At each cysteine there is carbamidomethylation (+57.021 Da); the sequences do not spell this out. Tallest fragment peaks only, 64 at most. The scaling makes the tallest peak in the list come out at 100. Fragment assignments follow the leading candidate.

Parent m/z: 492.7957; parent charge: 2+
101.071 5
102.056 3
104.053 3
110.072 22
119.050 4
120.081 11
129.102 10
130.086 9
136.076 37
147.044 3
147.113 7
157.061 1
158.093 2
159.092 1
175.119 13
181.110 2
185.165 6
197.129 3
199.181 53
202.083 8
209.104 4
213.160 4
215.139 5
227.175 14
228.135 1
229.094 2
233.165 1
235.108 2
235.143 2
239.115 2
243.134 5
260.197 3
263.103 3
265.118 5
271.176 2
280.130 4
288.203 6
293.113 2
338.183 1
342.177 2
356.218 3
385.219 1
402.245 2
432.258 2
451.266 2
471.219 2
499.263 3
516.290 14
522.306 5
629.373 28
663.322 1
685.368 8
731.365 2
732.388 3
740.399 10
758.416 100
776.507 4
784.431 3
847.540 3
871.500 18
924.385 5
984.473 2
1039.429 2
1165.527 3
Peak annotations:
102.056: imm(E)
158.093: y1-NH3
175.119: y1
199.181: a2
215.139: internal-IE-CO
227.175: b2
228.135: internal-IN
229.094: internal-NN
243.134: internal-IE
271.176: y2-NH3
288.203: y2
342.177: internal-INN
356.218: b3
385.219: y3-NH3
402.245: y3
471.219: internal-EINN
499.263: y4-NH3
516.290: y4
629.373: y5
740.399: y6-H2O
758.416: y6
871.500: y7
Assignment: IIEINNIR (high)
PTMs: none
Elemental formula: C43H77N13O13
Calculated mass: 983.5764 Da
Precursor error: +0.5 ppm
Cleavages seen: 7 of 7
Species: Trypanosoma brucei
Neutral mass: 983.577 Da

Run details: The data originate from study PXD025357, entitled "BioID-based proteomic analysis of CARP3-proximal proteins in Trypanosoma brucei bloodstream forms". Sampled organism(s): Trypanosoma brucei. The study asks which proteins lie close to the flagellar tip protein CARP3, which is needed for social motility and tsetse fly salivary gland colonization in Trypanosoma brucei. Sample conditions: material: cells; time: bloodstream form. The digesting enzyme was trypsin. The instrument used was Q Exactive. Multiply charged fragments may be listed at their singly charged m/z, since the data were charge-deconvoluted.